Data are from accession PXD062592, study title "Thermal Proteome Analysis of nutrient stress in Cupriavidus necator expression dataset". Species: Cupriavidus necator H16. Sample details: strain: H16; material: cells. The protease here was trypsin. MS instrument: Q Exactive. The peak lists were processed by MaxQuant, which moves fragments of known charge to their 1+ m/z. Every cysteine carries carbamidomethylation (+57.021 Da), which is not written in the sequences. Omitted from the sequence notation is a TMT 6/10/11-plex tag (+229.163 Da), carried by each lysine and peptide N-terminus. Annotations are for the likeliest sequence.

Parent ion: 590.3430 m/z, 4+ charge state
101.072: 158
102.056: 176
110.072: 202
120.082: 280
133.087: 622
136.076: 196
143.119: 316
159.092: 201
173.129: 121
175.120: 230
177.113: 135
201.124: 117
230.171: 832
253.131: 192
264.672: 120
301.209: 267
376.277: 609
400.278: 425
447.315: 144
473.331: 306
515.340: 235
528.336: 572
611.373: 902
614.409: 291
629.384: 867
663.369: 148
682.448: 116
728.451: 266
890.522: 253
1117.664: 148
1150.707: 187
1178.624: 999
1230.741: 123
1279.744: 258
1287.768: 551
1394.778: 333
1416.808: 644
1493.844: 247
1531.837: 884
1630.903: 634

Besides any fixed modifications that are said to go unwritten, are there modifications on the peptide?
No modification to report.

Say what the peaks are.
253.131: y(2) +PH
890.522: y(8)
1117.664: y(10) +AR
1230.741: y(11) +L
1287.768: y(12) +G
1416.808: y(13) +E
1531.837: y(14) +D
1630.903: y(15) +V
301.209: b(1) +A
400.278: b(2) +V
528.336: b(3) +Q
629.384: b(4) +T
728.451: b(5) +V
611.373: b(4)-H2O
173.129: int(TV-CO)
201.124: int(TV)
101.072: Imm-Q
102.056: Imm-E
110.072: Imm-H
230.171: whole tag

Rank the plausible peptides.
AVQTVVDEGLARPTLIGRPH, probability 99%